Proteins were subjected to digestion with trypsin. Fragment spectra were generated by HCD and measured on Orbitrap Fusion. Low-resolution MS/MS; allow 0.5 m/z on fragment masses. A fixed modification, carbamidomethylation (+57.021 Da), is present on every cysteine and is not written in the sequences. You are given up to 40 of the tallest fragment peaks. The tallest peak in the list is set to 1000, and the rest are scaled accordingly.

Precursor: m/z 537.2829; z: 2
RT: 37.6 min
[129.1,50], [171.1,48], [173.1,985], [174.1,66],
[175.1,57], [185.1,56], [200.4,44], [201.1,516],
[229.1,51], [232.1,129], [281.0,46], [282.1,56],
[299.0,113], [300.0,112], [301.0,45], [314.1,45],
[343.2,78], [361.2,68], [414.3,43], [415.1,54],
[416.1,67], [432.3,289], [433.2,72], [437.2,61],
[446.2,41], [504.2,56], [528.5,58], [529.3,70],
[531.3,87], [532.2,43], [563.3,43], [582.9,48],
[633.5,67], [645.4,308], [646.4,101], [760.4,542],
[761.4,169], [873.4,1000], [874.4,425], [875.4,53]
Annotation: y1 +R 175.1, y2 +G 232.1, y3 +E 361.2, y4 +A 432.3, y5 +V 531.3, y6 +N 645.4, y7 +D 760.4, y8 +I 873.4, y8++ 437.2, b2 +TV 201.1, y3-H2O 343.2, y4-H2O 414.3, y4-NH3 415.1, a2 173.1, prec-H2O++ 528.5, y4 13C 433.2, y6 13C 646.4, y7 13C 761.4, y8 13C 874.4
Candidates: {"TVIDNVAEGR": "confident, 99%"}
Chemical formula: C44H76N14O17 | Error: -0.0 ppm | Explained intensity: 81% | Precursor neutral mass: 1072.551 Da